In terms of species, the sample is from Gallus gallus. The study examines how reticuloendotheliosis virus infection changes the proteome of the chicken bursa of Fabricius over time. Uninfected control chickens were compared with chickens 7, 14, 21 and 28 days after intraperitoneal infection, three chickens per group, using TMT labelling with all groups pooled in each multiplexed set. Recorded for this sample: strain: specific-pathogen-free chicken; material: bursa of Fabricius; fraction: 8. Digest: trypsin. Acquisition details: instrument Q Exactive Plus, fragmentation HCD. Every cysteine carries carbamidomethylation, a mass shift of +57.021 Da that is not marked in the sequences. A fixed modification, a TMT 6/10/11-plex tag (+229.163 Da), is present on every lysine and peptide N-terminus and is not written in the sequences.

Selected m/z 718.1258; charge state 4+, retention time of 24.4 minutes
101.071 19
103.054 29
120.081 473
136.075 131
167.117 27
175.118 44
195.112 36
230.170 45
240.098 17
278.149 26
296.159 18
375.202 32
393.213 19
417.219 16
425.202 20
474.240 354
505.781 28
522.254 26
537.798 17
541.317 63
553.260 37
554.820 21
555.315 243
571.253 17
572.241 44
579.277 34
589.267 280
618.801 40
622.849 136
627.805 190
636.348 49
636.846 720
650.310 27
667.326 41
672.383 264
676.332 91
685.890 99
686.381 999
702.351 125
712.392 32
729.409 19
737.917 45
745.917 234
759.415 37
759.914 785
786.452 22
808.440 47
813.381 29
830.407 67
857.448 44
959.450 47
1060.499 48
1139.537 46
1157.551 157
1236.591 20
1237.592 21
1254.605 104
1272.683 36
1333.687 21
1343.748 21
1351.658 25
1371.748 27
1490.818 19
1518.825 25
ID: ASNARPPSVYVFPPPTEQLN[+0.9840]GNQR (confident, 99%)
Calculated monoisotopic mass: 2868.4721 Da; Matched intensity: 83%; Bond coverage: 15 of 23; Observed mass: 2868.474 Da; Residues the ladder does not order: A1-S8, N22-Q23
Fragment annotation:
- y1, 175.118
- y3, 417.219
- y4, 474.240
- y5, 589.267
- y6, 702.351
- y7, 830.407
- y8, 959.450
- y9, 1060.499
- y10, 1157.551
- y10²⁺, 579.277
- y11, 1254.605
- y11²⁺, 627.805
- y12, 1351.658
- y12²⁺, 676.332
- b8²⁺, 505.781
- b9²⁺, 555.315
- b10, 1272.683
- b10²⁺, 636.846
- b11, 1371.748
- b11²⁺, 686.381
- b12, 1518.825
- b12²⁺, 759.914
- b13²⁺, 808.440
- y5-NH3, 572.241
- y7-NH3, 813.381
- y10-H2O, 1139.537
- y11-H2O, 1236.591
- y11-H2O²⁺, 618.801
- y12-H2O²⁺, 667.326
- b5-NH3, 712.392
- a12, 1490.818
- int PP-CO, 167.117
- int PP, 195.112
- int PPT-H2O, 278.149
- int PPT, 296.159
- int PPPT, 393.213
- int PPTE, 425.202
- int PPPTE, 522.254
- int PPTEQ, 553.260
- int PPPTEQ, 650.310
- imm. Q, 101.071
- imm. F, 120.081
- imm. Y, 136.075
- intact tag, 230.170
- y11-H2O+i, 1237.592